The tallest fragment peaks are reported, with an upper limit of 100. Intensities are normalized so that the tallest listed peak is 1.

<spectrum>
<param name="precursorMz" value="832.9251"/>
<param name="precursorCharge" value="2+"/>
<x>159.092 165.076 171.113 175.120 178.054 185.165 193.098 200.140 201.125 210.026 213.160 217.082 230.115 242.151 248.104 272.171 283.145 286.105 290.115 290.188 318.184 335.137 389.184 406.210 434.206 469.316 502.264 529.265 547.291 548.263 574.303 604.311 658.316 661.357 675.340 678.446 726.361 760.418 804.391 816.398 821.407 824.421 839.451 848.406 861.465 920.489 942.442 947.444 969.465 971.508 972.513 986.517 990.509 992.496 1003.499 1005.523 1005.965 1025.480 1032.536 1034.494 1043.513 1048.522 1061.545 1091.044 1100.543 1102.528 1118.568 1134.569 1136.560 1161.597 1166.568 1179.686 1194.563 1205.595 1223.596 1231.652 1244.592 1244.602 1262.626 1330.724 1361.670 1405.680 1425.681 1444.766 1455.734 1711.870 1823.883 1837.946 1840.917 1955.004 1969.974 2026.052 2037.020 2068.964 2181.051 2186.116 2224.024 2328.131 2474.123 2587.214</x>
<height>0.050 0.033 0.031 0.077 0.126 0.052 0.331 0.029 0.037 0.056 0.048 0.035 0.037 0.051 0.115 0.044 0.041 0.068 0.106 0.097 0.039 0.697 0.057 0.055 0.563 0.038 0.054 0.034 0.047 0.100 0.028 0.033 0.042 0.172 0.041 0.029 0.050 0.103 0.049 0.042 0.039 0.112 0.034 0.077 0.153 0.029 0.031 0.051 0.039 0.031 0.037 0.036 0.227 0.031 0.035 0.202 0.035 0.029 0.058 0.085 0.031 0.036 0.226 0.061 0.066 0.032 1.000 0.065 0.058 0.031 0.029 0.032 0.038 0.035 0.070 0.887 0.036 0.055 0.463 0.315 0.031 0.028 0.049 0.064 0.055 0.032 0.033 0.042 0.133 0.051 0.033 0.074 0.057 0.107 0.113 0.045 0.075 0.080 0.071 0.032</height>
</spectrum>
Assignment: [+57.0215]-YNVLGAETVLNQMR (fairly confident, 90%)
Error: +0.3 ppm; Matched intensity: 45%; Bond coverage: 10 of 13; From protein: Heterogeneous nuclear ribonucleoprotein U-like protein 2 (HNRNPUL2, Q1KMD3); Protein positions: 481-494; Species: Homo sapiens; Precursor neutral mass: 1663.836 Da; Stretches of unproven order: V9-L10, N11-M13
Fragment matches:
ion	m/z
y1	175.120
y4	548.263
y6	760.418
y7	861.465
y8	990.509
y9	1061.545
y10	1118.568
y12	1330.724
y13	1444.766
b2	335.137
b3	434.206
b4	547.291
b5	604.311
b7	804.391
b6-NH3	658.316
a1	193.098
a3	406.210
precursor-NH3^2	824.421
int. LG	171.113
int. VL-CO	185.165
int. TV	201.125
int. VL	213.160
int. LGA	242.151

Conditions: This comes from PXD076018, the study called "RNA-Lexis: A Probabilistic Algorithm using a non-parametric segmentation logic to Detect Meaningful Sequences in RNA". Source organism: Homo sapiens. Proteolysis: trypsin. Data were collected on Orbitrap Exploris 480. Processing: isotope clusters collapsed and converted to charge 1; other peaks left as measured.